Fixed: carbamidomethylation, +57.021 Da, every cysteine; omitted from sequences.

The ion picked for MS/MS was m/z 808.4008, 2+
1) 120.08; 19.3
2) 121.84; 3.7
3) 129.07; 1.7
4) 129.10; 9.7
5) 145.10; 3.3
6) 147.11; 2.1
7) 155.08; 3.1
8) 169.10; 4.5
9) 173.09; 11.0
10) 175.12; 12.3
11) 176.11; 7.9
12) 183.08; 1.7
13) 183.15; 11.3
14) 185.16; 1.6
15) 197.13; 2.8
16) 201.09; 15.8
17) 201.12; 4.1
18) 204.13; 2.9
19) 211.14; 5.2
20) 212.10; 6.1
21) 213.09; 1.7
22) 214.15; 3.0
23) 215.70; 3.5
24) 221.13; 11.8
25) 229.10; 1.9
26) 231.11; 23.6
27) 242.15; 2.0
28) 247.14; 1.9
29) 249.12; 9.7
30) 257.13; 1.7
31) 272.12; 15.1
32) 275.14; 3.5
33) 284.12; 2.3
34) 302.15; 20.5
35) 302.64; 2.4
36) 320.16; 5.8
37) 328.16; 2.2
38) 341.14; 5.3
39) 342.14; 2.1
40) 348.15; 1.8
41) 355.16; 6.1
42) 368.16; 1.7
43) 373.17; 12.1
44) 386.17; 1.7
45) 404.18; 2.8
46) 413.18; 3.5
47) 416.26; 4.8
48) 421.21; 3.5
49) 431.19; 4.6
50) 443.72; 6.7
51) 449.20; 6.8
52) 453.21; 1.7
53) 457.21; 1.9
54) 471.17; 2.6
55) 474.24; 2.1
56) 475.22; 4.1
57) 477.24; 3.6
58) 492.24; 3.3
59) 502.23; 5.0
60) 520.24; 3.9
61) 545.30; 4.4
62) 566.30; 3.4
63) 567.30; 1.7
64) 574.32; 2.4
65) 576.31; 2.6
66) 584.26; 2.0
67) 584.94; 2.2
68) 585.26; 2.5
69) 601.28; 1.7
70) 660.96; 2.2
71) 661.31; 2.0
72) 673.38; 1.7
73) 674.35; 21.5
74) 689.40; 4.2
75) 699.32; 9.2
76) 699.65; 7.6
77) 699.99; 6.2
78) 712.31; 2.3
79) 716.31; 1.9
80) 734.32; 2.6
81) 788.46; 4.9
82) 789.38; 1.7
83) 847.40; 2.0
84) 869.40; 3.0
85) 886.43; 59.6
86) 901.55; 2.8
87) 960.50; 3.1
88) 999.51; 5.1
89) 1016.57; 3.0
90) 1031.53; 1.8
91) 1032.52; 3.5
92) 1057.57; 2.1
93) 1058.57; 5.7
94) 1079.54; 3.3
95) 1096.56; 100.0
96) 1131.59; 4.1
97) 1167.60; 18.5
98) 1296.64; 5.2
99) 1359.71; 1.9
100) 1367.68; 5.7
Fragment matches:
- 175.12: y1 +R
- 416.26: y3 +LQ
- 545.30: y4 +E
- 674.35: y5 +E
- 789.38: y6 +D
- 886.43: y7 +P
- 443.72: y7²⁺
- 999.51: y8 +I
- 1096.56: y9 +P
- 1167.60: y10 +A
- 1296.64: y11 +E
- 1367.68: y12 +A
- 249.12: b2 +FT
- 320.16: b3 +A
- 449.20: b4 +E
- 520.24: b5 +A
- 869.40: y7-NH3
- 1079.54: y9-NH3
- 231.11: b2-H2O
- 302.15: b3-H2O
- 431.19: b4-H2O
- 502.23: b5-H2O
- 221.13: a2
- 421.21: a4
- 492.24: a5
- 145.10: int TA-CO
- 155.08: int TA-H2O
- 169.10: int AP
- 173.09: int TA
- 183.08: int AE-H2O
- 183.15: int PI-CO
- 201.09: int AE
- 211.14: int PI
- 213.09: int PD
- 214.15: int LQ-CO
- 242.15: int LQ
- 272.12: int AEA
- 471.17: int PDEE
- 712.31: int PDEELQ
- 120.08: F immonium
Top hit: FTAEAPIPDEELQR
Reliability: near certain, 99%
PTMs: none | Formula: C71H110N18O25 | Calculated mass: 1614.7890 Da | Intensity explained: 69% | Bond coverage: 11 of 13 | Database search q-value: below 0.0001 | From protein: Alpha-MPP (EmuJ_000058800, A0A087VXI4) | Order not shown by the fragments: F1-T2, L12-Q13
Probable second peptide in the scan: KEDIDDIVLVGGSTR (2+, m/z 808.93): b3 373.17, y5 477.24, y6 576.31, b5 601.28, y7 689.40, b6 716.31, y8 788.46, y9 901.55, y10 1016.57, y11 1131.59, y13 1359.71

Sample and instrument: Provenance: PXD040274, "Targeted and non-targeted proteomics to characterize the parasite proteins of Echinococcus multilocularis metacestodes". The sample was obtained from Echinococcus multilocularis. Enzyme used for proteolysis: trypsin. Fragmentation by HCD.